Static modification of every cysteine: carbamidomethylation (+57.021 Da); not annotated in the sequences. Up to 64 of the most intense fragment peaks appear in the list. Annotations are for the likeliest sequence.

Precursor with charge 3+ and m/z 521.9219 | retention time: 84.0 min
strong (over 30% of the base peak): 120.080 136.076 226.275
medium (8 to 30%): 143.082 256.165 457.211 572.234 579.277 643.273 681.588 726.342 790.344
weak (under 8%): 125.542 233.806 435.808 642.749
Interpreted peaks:
mz,ion
120.080,immonium F
136.076,immonium Y
643.273,y(5)
790.344,y(6)
726.342,y(6)-CH4SO
572.234,y(4)
256.165,b(3)
579.277,y(5)-CH4SO
457.211,y(3)
143.082,b(2)
Proposed sequence: AALLNQYFADM(ox)YK (prob. 0.99)
Calculated mass: 1562.7439 Da | Matched intensity: 55% | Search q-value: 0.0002 | Protein's organism: Chlamydomonas reinhardtii | Observed mass: 1562.744 Da

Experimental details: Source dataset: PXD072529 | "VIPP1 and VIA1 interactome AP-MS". Species in the dataset: Synechocystis sp. PCC 6803 and Chlamydomonas reinhardtii. Sample details: extract: co-immunoprecipitation eluate, in-gel trypsin digest. Proteolysis: trypsin. Ion dissociation was performed by HCD.